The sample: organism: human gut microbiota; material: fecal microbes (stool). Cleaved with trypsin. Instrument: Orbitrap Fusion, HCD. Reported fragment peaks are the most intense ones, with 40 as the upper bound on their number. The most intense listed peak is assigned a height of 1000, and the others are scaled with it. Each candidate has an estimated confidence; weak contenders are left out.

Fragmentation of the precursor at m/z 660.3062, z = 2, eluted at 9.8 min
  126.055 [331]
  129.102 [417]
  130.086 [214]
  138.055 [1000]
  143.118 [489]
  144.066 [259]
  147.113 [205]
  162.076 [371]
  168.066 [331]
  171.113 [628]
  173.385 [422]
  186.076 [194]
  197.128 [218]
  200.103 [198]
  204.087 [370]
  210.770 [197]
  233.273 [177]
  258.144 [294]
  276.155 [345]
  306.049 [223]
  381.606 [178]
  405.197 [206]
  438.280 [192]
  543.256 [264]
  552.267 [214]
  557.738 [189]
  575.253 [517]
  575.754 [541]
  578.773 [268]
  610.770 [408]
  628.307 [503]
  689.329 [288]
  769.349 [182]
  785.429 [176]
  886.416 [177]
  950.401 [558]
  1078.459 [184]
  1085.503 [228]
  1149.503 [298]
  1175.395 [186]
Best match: IGAQNM(ox)HFEEK (very strong)
Formula: C56H86N16O19S
Calculated mass: 1318.5976 Da
Bonds covered: 8 of 10
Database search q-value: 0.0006
Neutral mass: 1318.598 Da
Stretches of unproven order: I1-G2, N5-M6
Fragment annotation:
- 129.102: y1-H2O
- 130.086: y1-NH3
- 143.118: a2
- 147.113: y1
- 171.113: b2
- 258.144: y2-H2O
- 276.155: y2
- 405.197: y3
- 543.256: y9-CH4SO(2+)
- 552.267: y4
- 575.253: y9(2+)
- 575.754: y9(2+) 13C
- 628.307: precursor-CH4SO(2+)
- 689.329: y5
- 950.401: y7
- 1078.459: y8
- 1085.503: y9-CH4SO
- 1149.503: y9